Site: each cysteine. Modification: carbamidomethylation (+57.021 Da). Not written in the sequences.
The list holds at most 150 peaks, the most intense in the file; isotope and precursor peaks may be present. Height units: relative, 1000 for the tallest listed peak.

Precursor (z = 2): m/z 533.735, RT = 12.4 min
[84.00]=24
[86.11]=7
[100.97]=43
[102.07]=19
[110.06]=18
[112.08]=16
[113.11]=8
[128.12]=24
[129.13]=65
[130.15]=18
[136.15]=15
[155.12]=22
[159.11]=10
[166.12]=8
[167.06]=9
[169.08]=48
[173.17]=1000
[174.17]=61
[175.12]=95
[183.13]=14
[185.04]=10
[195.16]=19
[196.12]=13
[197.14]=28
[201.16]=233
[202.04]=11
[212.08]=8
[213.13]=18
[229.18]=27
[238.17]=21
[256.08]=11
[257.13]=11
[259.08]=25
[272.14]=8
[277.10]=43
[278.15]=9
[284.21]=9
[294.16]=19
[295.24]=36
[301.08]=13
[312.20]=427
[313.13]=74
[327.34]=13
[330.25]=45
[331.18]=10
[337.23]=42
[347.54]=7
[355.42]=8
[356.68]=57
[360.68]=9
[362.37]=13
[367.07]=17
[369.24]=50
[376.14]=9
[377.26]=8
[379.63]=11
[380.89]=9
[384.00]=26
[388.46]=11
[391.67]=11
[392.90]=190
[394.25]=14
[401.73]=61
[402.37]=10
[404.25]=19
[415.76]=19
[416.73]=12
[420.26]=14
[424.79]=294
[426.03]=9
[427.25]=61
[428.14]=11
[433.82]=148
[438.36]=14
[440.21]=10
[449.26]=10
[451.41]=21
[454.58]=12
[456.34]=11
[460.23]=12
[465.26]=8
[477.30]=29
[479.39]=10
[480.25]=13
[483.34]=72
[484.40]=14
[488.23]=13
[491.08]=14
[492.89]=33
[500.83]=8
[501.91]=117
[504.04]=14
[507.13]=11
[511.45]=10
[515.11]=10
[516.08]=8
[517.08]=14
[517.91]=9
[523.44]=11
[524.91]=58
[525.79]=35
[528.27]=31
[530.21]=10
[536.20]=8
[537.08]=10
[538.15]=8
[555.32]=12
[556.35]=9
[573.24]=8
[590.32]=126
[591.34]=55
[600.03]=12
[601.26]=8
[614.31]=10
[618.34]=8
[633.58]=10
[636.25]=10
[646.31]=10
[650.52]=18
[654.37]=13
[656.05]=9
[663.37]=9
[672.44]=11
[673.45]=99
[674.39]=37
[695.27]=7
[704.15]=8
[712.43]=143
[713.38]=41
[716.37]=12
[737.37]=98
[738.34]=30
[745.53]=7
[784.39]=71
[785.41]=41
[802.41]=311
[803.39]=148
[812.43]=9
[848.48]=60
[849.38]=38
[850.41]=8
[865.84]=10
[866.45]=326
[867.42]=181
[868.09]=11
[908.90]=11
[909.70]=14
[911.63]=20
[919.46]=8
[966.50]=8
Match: TVEM[Oxidation]YDHR [high, 99%]
Theoretical neutral mass: 1065.4549 Da; Explained intensity: 51%; Bond coverage: 7 of 7; Protein's organism: Toxoplasma gondii; Observed mass: 1065.455 Da; Residues whose order the peaks leave open: none
Interpreted peaks:
175.12  y1
312.20  y2
427.25  y3
590.32  y4
737.37  y5
369.24  y5++
866.45  y6
433.82  y6++
483.34  y7++
201.16  b2
330.25  b3
477.30  b4
295.24  y2-NH3
424.79  y6-H2O++
173.17  a2
524.91  prec-H2O++
428.14  y3 iso1
591.34  y4 iso1
738.34  y5 iso1
867.42  y6 iso1

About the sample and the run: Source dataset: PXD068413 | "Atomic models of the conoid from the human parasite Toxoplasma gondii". Origin (species): Toxoplasma gondii. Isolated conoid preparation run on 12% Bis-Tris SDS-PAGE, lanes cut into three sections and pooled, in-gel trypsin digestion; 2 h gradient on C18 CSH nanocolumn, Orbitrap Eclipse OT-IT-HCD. Digest: trypsin. Analysis was carried out on Orbitrap Eclipse. Low-resolution MS/MS; allow 0.5 m/z on fragment masses.